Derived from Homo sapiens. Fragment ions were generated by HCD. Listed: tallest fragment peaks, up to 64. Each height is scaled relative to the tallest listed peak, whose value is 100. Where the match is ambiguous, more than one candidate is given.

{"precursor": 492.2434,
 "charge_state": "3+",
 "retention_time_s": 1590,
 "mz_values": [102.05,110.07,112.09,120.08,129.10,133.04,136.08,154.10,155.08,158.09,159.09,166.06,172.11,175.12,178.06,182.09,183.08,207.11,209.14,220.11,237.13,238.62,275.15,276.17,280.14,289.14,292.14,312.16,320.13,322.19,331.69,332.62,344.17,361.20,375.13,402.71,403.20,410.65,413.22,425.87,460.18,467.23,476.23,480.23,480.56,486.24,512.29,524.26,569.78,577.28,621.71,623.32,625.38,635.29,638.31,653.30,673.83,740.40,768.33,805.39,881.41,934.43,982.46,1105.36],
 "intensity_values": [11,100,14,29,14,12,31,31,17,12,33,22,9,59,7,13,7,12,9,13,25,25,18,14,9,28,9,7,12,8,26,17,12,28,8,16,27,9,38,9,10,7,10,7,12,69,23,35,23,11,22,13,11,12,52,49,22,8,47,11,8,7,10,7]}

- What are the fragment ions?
  175.12  y1 +R
361.20  y2 +W
524.26  y3 +Y
653.30  y4 +E
768.33  y5 +D
881.41  y6 +L
982.46  y7 +T
569.78  y8++ +R
638.31  y9++ +H
425.87  y9+++
673.83  y10++ +A
476.23  b8++
158.09  y1-NH3
344.17  y2-NH3
635.29  y4-H2O
182.09  b2-H2O
183.08  b2-NH3
320.13  b3-NH3
238.62  b4-NH3++
577.28  b5-NH3
289.14  b5-NH3++
805.39  b7-NH3
402.71  b7-H2O++
403.20  b7-NH3++
934.43  b8-NH3
467.23  b8-H2O++
172.11  a2
486.24  parent-H2O+++
102.05  imm. E
110.07  imm. H
112.09  imm. R-NH3
136.08  imm. Y
159.09  imm. W

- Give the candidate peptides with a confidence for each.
  QAHRTLDEYWR
Assignment confidence: 0.99